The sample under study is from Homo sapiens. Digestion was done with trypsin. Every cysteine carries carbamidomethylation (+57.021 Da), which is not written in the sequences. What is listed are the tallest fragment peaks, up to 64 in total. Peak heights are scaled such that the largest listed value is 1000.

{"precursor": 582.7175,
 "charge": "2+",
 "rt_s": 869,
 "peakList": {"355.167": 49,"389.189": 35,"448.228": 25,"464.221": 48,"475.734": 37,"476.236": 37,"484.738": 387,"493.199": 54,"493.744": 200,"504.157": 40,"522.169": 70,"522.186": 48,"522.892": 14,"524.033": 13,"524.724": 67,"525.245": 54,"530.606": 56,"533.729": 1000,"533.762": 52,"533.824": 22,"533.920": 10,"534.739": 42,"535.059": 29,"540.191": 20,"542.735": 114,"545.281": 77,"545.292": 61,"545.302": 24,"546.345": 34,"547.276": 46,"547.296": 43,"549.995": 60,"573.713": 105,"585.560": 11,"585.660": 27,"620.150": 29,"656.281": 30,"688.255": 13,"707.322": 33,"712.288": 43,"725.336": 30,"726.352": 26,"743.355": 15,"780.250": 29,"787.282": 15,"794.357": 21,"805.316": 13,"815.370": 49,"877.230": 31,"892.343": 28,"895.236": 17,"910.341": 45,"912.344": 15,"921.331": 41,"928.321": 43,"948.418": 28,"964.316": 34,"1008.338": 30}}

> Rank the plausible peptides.
- RS(+79.97)ES(+79.97)PCLR	almost certain, 99%

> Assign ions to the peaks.
m/z 355.167: b3-H3PO4
m/z 448.228: y3
m/z 522.169: b4-H3PO4
m/z 533.729: parent-H3PO4²⁺
m/z 545.292: y4
m/z 573.713: parent-H2O²⁺
m/z 620.150: b4
m/z 712.288: y5
m/z 743.355: y6-H3PO4
m/z 877.230: b6
m/z 892.343: b7-H3PO4
m/z 910.341: y7-H3PO4
m/z 1008.338: y7

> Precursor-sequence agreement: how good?
Theoretical m/z = 582.7171, thus error = +0.7 ppm.

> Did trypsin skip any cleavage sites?
No cut occurred after R1, so the count is 1.

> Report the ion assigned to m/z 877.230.
The identity of the m/z 877.230 peak is b6: the first 6 residues (RSESPC), charge 1+.

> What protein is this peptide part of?
DNA-binding protein SATB2 (SATB2, Q9UPW6), residues 4 to 11.